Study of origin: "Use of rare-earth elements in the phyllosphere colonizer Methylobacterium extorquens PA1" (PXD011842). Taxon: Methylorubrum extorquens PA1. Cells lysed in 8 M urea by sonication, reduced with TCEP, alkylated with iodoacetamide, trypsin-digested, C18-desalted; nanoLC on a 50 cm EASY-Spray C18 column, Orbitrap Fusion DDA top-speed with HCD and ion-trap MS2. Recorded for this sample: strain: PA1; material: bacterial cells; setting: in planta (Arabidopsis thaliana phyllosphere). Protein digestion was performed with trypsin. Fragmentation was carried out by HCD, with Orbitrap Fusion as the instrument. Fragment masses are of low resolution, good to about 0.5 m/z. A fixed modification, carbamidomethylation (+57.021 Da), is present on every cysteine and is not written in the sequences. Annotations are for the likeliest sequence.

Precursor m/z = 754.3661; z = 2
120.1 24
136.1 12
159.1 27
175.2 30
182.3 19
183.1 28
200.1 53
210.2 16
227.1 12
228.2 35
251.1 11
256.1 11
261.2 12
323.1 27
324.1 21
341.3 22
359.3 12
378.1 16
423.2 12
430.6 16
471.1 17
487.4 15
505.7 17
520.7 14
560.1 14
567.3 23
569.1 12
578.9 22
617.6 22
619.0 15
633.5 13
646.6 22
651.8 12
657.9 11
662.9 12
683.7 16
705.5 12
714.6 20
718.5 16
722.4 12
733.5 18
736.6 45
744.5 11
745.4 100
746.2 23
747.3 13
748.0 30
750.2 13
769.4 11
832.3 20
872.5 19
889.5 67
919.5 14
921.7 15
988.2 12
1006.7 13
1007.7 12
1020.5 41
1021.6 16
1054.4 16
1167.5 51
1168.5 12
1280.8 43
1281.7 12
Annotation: 175.2 y1; 889.5 y7; 1020.5 y8; 1167.5 y9; 1280.8 y10; 228.2 b2; 341.3 b3; 733.5 b6; 872.5 y7-NH3; 210.2 b2-H2O; 200.1 a2; 745.4 parent-H2O^2; 120.1 imm F; 1021.6 y8 iso1; 1168.5 y9 iso1; 1281.7 y10 iso1
Sequence: QVLFMNENDIER [0.99]
PTMs: none | Formula: C64H102N18O22S | Calculated monoisotopic mass: 1506.7137 Da | Error: +2.6 ppm | Matched intensity: 41% | Cleavages seen: 6 of 11 | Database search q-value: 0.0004 | Measured neutral mass: 1506.718 Da